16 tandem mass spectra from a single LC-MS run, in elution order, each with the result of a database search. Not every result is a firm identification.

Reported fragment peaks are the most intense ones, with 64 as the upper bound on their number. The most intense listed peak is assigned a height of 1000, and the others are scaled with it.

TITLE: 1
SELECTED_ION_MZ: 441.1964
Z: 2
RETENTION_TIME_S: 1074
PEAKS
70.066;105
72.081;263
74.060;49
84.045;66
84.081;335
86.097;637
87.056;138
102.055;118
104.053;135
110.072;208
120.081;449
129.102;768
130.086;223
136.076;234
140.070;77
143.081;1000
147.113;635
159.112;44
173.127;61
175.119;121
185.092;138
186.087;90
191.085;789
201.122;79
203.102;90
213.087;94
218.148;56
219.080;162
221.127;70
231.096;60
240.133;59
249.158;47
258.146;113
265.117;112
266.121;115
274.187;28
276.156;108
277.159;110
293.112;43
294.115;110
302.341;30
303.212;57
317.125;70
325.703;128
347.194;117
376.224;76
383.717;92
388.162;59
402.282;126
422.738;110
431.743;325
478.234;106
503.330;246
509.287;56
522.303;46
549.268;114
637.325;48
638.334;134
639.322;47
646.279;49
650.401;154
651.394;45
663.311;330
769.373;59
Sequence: SMNAMAEK
Posterior probability: 0.99
Matched intensity: 41% | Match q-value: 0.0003 | Order not shown by the fragments: S1-M2
What each peak is:
84.045: imm. E-18
84.081: imm. K-17
87.056: imm. N
102.055: imm. E
104.053: imm. M
129.102: y1-18
130.086: y1-17
147.113: y1
191.085: a2
219.080: b2
258.146: y2-18
276.156: y2
317.125: MNA internal
347.194: y3
478.234: y4
549.268: y5
646.279: y6-17
663.311: y6

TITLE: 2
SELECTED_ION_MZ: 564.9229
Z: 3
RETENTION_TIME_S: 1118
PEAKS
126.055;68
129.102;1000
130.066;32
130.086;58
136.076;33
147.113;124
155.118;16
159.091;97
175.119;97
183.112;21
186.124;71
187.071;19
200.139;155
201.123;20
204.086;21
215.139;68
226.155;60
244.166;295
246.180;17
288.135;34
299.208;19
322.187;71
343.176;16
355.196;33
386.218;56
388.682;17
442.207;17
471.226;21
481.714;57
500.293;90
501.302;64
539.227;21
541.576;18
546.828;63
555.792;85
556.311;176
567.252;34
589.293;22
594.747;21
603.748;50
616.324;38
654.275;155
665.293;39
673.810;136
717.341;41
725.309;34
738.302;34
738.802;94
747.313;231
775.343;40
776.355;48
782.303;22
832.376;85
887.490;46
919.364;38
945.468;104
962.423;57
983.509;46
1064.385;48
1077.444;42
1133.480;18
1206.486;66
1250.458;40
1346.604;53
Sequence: AKWTEDGEC[+57.0215]DKEPK
Posterior probability: 0.99
Matched intensity: 61% | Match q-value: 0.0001 | Order not shown by the fragments: A1-K2, E5-D6, G7-E8, K11-E12
What each peak is:
129.102: y1-18
130.086: y1-17
147.113: y1
159.091: imm. W
183.112: b2-17
200.139: b2
226.155: y2-18
244.166: y2
355.196: y3-18
386.218: b3
388.682: y6(2+)
481.714: y8(2+)
501.302: y4
539.227: b9(2+)
594.747: y10-18(2+)
603.748: y10(2+)
616.324: y5
654.275: y11(2+)
725.309: b12(2+)
738.302: y12-18(2+)
738.802: y12-17(2+)
747.313: y12(2+)
776.355: y6
962.423: y8
1077.444: b9
1206.486: y10

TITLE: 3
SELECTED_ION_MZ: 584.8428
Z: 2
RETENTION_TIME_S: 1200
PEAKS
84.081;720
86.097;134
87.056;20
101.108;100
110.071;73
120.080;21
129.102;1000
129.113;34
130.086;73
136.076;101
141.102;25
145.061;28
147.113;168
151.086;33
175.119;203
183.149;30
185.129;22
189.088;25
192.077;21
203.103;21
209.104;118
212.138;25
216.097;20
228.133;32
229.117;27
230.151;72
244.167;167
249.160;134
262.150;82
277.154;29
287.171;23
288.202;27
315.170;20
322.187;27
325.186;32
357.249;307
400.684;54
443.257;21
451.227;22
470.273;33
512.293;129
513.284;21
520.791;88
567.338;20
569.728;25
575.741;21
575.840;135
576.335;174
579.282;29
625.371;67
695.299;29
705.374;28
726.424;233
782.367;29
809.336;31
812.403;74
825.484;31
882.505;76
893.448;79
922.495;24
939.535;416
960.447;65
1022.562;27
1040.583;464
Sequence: KTGGVTISHLR
Posterior probability: 0.99
Matched intensity: 52% | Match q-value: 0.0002 | Order not shown by the fragments: S8-H9
What each peak is:
84.081: imm. K-17
86.097: imm. L/I
101.108: a1
110.071: imm. H
129.113: imm. R
175.119: y1
212.138: b2-18
216.097: TGG internal
230.151: b2
287.171: b3
288.202: y2
443.257: b5
470.273: y9(2+)
512.293: y4
520.791: y10(2+)
575.840: parent-18(2+)
576.335: parent-17(2+)
625.371: y5
726.424: y6
825.484: y7
882.505: y8
922.495: y9-17
939.535: y9
1022.562: y10-18
1040.583: y10

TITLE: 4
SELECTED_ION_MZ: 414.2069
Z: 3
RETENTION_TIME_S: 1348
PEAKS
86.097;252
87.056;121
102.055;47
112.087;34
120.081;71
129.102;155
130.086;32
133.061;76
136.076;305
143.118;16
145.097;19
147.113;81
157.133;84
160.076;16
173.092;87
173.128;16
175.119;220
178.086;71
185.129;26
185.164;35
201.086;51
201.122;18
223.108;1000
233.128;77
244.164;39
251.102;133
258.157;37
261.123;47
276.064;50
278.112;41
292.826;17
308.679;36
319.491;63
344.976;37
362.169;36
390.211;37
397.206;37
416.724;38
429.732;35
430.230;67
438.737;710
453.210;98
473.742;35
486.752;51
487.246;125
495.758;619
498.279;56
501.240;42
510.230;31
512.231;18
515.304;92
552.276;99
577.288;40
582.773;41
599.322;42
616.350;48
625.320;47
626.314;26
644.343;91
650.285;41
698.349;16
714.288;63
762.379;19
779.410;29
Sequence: SYNPYTPSRR
Posterior probability: 0.99
Matched intensity: 65% | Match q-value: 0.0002 | Order not shown by the fragments: P7-R9
What each peak is:
87.056: imm. N
112.087: imm. R-17
136.076: imm. Y
175.119: y1
223.108: a2
233.128: PY-28 internal
251.102: b2
258.157: y4(2+)
261.123: PY internal
278.112: YN internal
292.826: y7(3+)
308.679: y5(2+)
362.169: PYT internal
390.211: y6(2+)
429.732: y7-18(2+)
438.737: y7(2+)
486.752: y8-18(2+)
487.246: y8-17(2+)
495.758: y8(2+)
498.279: y4-17
515.304: y4
577.288: y9(2+)
599.322: y5-17
616.350: y5
779.410: y6

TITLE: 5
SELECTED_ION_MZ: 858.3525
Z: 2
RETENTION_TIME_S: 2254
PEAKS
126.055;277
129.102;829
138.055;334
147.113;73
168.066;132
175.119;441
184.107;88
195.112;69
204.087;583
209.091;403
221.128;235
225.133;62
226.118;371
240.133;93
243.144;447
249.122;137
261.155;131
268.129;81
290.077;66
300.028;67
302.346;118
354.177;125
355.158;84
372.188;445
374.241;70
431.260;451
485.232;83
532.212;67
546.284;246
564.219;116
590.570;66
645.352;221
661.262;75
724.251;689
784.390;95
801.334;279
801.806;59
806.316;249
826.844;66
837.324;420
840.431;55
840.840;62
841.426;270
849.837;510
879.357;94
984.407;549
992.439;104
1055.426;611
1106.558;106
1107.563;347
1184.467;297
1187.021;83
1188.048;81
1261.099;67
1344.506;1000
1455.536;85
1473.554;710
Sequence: NKEC[+57.0215]EAFIC[+57.0215]NC[+57.0215]DR
Posterior probability: 0.99
Matched intensity: 55% | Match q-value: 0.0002 | Order not shown by the fragments: N10-D12
What each peak is:
175.119: y1
225.133: b2-18
226.118: b2-17
243.144: b2
290.077: EC[+57.0215] internal
354.177: b3-18
355.158: b3-17
372.188: b3
532.212: b4
564.219: y4
661.262: b5
724.251: y5
801.334: y12(2+)
837.324: y6
849.837: parent-17(2+)
879.357: b7
984.407: y7
992.439: b8
1055.426: y8
1184.467: y9
1344.506: y10
1455.536: y11-18
1473.554: y11

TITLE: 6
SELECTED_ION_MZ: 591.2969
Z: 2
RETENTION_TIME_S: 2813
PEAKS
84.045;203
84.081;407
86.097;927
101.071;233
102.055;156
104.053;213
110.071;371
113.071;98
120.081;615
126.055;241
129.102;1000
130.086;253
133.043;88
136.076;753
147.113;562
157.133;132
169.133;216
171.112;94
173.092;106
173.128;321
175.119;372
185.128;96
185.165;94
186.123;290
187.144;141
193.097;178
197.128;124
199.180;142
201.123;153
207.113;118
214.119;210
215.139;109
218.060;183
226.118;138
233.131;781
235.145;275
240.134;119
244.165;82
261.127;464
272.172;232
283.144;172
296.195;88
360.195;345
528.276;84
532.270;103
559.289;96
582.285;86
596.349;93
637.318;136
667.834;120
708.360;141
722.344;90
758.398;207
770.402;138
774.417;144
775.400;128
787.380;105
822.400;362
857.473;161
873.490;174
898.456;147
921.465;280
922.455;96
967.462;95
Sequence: M[+15.9949]LVNATEM[+15.9949]LK
Posterior probability: 0.99
Matched intensity: 46% | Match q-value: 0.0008 | Order not shown by the fragments: M1-L2, T6-L9
What each peak is:
84.045: imm. E-18
84.081: imm. K-17
86.097: imm. L/I
102.055: imm. E
104.053: imm. M
129.102: y1-18
130.086: y1-17
147.113: y1
197.128: b2-64
233.131: a2
261.127: b2
296.195: b3-64
360.195: b3
582.285: parent-18(2+)
637.318: y5
708.360: y6
758.398: y7-64
822.400: y7
857.473: y8-64
921.465: y8

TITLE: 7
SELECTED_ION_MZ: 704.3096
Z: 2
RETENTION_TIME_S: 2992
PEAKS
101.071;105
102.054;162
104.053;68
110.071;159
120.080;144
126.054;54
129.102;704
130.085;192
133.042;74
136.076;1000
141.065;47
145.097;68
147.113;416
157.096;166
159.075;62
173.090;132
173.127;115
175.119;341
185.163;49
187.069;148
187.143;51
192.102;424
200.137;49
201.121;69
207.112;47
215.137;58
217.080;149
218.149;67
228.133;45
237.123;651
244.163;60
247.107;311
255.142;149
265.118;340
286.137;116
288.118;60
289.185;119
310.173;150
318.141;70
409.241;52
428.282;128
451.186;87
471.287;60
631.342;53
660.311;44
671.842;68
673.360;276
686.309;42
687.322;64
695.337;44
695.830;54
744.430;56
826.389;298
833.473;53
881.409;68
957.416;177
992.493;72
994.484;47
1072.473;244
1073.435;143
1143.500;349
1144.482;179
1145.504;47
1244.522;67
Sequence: YTADMSNTDVYK
Posterior probability: 0.99
Matched intensity: 58% | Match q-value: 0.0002 | Order not shown by the fragments: S6-D9
What each peak is:
104.053: imm. M
129.102: y1-18
130.085: y1-17
136.076: imm. Y
145.097: TA-28 internal
147.113: y1
159.075: AD-28 internal
173.090: TA internal
187.069: AD internal
217.080: TD internal
237.123: a2
247.107: b2-18
265.118: b2
288.118: TAD internal
310.173: y2
318.141: b3-18
409.241: y3
451.186: b4
826.389: y7
957.416: y8
1072.473: y9
1143.500: y10
1244.522: y11

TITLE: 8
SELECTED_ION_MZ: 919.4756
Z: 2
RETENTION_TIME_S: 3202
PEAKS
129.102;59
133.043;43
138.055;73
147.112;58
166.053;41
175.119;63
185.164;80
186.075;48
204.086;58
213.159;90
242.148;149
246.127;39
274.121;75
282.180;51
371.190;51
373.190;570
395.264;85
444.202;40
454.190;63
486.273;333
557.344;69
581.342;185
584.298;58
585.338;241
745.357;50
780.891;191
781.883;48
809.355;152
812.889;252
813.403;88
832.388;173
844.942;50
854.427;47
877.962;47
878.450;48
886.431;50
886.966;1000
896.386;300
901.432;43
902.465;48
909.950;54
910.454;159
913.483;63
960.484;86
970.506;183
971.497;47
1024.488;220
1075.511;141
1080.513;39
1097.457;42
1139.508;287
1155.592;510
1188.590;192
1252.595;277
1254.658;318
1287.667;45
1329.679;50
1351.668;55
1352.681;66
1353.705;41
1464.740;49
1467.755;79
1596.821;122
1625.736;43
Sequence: IQEGGVVGQGGAGFPTHVK
Posterior probability: 0.90
Matched intensity: 25% | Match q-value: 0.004 | Order not shown by the fragments: I1-Q2, G8-Q9, G11-F14, P15-V18
What each peak is:
129.102: y1-18
147.112: y1
242.148: b2
371.190: b3
581.342: y5
584.298: b6
854.427: y18-17(2+)
910.454: parent-18(2+)
913.483: y9
970.506: y10
1155.592: y12
1254.658: y13
1353.705: y14
1467.755: y16
1596.821: y17
Probable second peptide in the scan: IVC[+57.0215]LVLDKSGSM[+15.9949]ATGNR, 2+, precursor 918.97. Ions: y1 175.119, b2 213.159, b3 373.190, b4 486.273, b5 585.338, y8 809.355, y9 896.386, y11 1139.508, y12 1252.595, y14 1464.740

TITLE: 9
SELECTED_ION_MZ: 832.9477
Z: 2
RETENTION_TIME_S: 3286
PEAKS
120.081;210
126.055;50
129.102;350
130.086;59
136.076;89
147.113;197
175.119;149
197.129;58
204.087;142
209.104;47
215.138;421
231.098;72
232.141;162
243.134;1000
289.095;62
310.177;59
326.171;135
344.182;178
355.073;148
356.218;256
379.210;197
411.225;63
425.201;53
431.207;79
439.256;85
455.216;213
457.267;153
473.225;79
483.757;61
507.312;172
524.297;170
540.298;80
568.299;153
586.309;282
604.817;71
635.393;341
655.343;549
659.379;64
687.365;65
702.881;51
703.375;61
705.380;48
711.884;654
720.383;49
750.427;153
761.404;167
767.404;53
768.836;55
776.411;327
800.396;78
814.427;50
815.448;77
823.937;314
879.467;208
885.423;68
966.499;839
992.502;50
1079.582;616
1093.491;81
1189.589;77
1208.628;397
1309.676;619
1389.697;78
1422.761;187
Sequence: IEITEISEDKKFGR
Posterior probability: 0.50
Alternative assignments: IEITELSEDKKFGR (0.50)
Mass alone cannot separate the I and L versions.
What each peak is under the best match:
120.081: imm. F
175.119: y1
215.138: a2
231.098: TE internal
232.141: y2
243.134: b2
326.171: EIT-18 internal
344.182: EIT internal
356.218: b3
379.210: y3
439.256: b4-18
457.267: b4
473.225: EITE internal
483.757: y8(2+)
540.298: y9(2+)
568.299: b5-18
586.309: b5
604.817: y10(2+)
635.393: y5
655.343: y11(2+)
702.881: y12-18(2+)
703.375: y12-17(2+)
711.884: y12(2+)
750.427: y6
767.404: y13-18(2+)
776.411: y13(2+)
823.937: parent-18(2+)
879.467: y7
966.499: y8
1079.582: y9
1208.628: y10
1309.676: y11
1422.761: y12

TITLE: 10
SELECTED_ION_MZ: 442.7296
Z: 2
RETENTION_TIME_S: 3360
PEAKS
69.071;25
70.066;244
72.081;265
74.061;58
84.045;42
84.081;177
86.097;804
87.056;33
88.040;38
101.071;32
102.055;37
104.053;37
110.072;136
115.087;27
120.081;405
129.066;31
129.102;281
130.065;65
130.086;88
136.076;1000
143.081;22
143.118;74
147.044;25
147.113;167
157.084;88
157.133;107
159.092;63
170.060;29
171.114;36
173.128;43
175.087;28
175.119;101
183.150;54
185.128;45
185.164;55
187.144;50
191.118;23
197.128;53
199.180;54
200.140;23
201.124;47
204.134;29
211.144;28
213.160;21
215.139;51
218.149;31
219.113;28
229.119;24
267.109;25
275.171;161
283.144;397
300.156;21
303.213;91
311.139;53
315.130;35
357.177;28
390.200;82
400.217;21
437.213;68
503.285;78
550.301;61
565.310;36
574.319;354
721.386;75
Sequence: YFALDGAK
Posterior probability: 0.99
Matched intensity: 68% | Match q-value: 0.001 | Order not shown by the fragments: none
What each peak is:
84.081: imm. K-17
86.097: imm. L/I
88.040: imm. D
101.071: GA-28 internal
120.081: imm. F
129.066: GA internal
129.102: y1-18
130.086: y1-17
136.076: imm. Y
147.113: y1
157.133: AL-28 internal
185.128: AL internal
191.118: FA-28 internal
200.140: y2-18
201.124: y2-17
218.149: y2
219.113: FA internal
229.119: LD internal
275.171: y3
283.144: a2
300.156: ALD internal
311.139: b2
357.177: ALDG internal
390.200: y4
503.285: y5
574.319: y6
721.386: y7

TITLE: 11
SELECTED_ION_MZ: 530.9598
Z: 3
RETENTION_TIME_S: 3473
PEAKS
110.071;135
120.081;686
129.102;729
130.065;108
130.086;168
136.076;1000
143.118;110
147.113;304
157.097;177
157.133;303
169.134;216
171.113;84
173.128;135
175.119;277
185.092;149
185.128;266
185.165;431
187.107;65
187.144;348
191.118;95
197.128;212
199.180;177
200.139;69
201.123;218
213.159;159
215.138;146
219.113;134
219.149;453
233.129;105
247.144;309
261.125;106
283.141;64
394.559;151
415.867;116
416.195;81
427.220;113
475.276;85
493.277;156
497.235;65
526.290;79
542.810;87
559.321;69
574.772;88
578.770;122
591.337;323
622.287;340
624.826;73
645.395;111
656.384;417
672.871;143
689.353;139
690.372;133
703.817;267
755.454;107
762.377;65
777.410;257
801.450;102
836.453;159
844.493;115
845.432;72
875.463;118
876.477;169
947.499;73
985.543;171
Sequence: VFYPVTEVPAKGAGR
Posterior probability: 0.99
Matched intensity: 36% | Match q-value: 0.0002 | Order not shown by the fragments: V1-F2, T6-E7, P9-G14
What each peak is:
120.081: imm. F
136.076: imm. Y
175.119: y1
219.149: a2
247.144: b2
394.559: y12(3+)
427.220: PVTE internal
493.277: y10(2+)
526.290: PVTEV internal
542.810: y11(2+)
591.337: y12(2+)
656.384: y7
672.871: y13(2+)
755.454: y8
985.543: y10

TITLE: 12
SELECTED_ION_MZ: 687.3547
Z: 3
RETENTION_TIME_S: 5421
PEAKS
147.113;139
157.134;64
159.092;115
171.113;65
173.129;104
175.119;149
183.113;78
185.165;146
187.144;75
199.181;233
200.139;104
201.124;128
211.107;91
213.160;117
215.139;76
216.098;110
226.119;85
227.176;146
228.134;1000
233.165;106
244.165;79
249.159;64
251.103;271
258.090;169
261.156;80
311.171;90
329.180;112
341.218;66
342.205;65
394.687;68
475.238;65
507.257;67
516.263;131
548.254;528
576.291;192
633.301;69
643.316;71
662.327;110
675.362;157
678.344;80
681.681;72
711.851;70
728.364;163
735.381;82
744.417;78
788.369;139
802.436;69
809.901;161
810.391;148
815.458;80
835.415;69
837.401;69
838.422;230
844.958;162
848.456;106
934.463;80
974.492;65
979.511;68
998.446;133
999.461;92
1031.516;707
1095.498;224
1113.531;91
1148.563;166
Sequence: QSLIYGIGDQHLDIVM[+15.9949]NK
Posterior probability: 0.90
Matched intensity: 15% | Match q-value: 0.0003 | Order not shown by the fragments: Q1-S2, G6-I7, G8-H11, D13-I14, V15-M16
What each peak is:
147.113: y1
216.098: b2
261.156: y2
311.171: b3-18
329.180: b3
507.257: y4
643.316: y11(2+)
681.681: parent-17(3+)
711.851: b13-18(2+)
728.364: y13(2+)
735.381: y6
809.901: y14(2+)
848.456: y7

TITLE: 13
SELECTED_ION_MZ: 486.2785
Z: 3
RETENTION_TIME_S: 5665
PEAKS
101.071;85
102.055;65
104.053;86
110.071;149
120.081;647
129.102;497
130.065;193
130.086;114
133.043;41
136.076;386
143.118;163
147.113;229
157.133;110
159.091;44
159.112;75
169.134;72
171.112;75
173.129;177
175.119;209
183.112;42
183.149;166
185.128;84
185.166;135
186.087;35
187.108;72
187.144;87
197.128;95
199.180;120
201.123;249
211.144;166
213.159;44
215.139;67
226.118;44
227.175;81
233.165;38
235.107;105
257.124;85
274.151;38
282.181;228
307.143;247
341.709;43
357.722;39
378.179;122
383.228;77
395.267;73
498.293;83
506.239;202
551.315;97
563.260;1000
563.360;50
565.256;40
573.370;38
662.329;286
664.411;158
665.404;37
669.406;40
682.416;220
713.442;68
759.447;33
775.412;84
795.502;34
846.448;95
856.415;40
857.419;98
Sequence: ISVTPIALVGGAAC[+57.0215]K
Posterior probability: 0.99
Matched intensity: 58% | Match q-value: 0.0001 | Order not shown by the fragments: I1-S2, V3-P5, G11-A12
What each peak is:
129.102: y1-18
130.086: y1-17
133.043: imm. C(cam)
147.113: y1
157.133: IA-28 internal
159.112: SV-28 internal
173.129: a2
183.112: b2-18
183.149: PI-28 internal
185.128: IA internal
185.166: LV-28 internal
186.087: GGA internal
187.108: SV internal
201.123: b2
211.144: PI internal
213.159: LV internal
257.124: GGAA internal
282.181: b3-18
307.143: y2
378.179: y3
383.228: b4-18
395.267: PIAL internal
498.293: b5
506.239: y5
563.260: y6
662.329: y7
682.416: b7
775.412: y8
795.502: b8
846.448: y9

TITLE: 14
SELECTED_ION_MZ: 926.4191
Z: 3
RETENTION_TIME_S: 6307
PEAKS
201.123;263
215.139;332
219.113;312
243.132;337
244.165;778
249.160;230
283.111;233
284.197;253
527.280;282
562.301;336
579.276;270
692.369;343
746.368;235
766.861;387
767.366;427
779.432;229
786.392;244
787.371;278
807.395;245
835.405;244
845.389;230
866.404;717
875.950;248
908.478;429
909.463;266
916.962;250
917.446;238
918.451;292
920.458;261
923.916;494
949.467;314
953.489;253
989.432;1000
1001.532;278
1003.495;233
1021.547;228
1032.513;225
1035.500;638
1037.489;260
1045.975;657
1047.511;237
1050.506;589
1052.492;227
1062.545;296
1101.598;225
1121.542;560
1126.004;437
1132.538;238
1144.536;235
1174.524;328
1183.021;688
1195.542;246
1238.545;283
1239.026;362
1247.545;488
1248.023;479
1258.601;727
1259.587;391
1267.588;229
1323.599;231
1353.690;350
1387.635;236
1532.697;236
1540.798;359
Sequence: LGIENC[+57.0215]LMDGTWEHATC[+57.0215]NIGFNPK
Posterior probability: 0.99
Matched intensity: 44% | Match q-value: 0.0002 | Order not shown by the fragments: L1-I3, G10-T11, C17-I19, G20-N22, P23-K24
What each peak is:
244.165: y2
284.197: b3
527.280: b5
562.301: y5
787.371: y13(2+)
866.404: y15(2+)
923.916: y16(2+)
949.467: y8
989.432: y17(2+)
1032.513: y9-18
1045.975: y18(2+)
1050.506: y9
1121.542: y10
1126.004: y19(2+)
1183.021: y20(2+)
1238.545: y21-18(2+)
1239.026: y21-17(2+)
1247.545: y21(2+)
1258.601: y11
1323.599: y23-18(2+)
1387.635: y12

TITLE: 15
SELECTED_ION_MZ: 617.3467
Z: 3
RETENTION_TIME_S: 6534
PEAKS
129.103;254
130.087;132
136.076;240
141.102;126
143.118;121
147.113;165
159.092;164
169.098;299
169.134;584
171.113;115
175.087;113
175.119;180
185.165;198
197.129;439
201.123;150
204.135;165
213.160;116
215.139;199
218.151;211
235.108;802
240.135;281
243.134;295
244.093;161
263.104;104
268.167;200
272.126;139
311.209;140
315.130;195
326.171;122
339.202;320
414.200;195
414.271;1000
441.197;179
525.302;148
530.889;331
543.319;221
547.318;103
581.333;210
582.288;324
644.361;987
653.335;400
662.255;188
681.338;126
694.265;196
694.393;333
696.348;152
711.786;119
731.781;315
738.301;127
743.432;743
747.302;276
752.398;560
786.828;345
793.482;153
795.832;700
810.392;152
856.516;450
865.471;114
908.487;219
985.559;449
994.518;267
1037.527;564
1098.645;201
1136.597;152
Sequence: VGDAAPAAVIELVTEPVAK
Posterior probability: 0.99
Matched intensity: 63% | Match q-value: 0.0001 | Order not shown by the fragments: V1-D3, P6-A7, P16-V17
What each peak is:
129.103: a2
130.087: y1-17
141.102: AP-28 internal
143.118: AV-28 internal
147.113: y1
169.098: AP internal
169.134: PV-28 internal
171.113: AV internal
185.165: VI-28 internal
197.129: PV internal
201.123: y2-17
213.160: VI internal
215.139: IE-28 internal
218.151: y2
240.135: AAP internal
243.134: IE internal
244.093: GDA internal
268.167: PVA internal
272.126: b3
315.130: GDAA internal
326.171: EPV internal
339.202: PAAV internal
414.200: b5
414.271: y4
525.302: y5-18
543.319: y5
581.333: PAAVIE internal
582.288: b7
644.361: y6
653.335: b8
743.432: y7
752.398: b9
856.516: y8
865.471: b10
985.559: y9
994.518: b11
1098.645: y10

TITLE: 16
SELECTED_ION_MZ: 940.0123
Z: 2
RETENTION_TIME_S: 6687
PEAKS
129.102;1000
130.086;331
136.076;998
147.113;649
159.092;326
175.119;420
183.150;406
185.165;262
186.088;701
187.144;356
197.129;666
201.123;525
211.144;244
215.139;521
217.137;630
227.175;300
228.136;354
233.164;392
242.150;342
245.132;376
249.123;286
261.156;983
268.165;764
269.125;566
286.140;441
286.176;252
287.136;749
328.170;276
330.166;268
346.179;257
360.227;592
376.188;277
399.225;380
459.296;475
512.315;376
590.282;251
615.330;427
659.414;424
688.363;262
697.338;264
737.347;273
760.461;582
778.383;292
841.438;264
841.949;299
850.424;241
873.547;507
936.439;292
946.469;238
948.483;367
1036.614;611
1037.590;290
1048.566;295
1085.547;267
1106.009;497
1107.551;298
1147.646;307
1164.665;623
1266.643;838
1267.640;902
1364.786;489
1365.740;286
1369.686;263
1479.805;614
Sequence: GQTLDSLQYLTSLVVNK
Posterior probability: 0.99
Matched intensity: 41% | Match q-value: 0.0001 | Order not shown by the fragments: G1-Q2, S6-L7, S12-L13
What each peak is:
129.102: y1-18
130.086: y1-17
136.076: imm. Y
147.113: y1
186.088: b2
261.156: y2
269.125: b3-18
287.136: b3
330.166: TLD internal
360.227: y3
459.296: y4
659.414: y6
760.461: y7
873.547: y8
1036.614: y9
1147.646: y10-17
1164.665: y10
1364.786: y12
1479.805: y13

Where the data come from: Protease used: trypsin.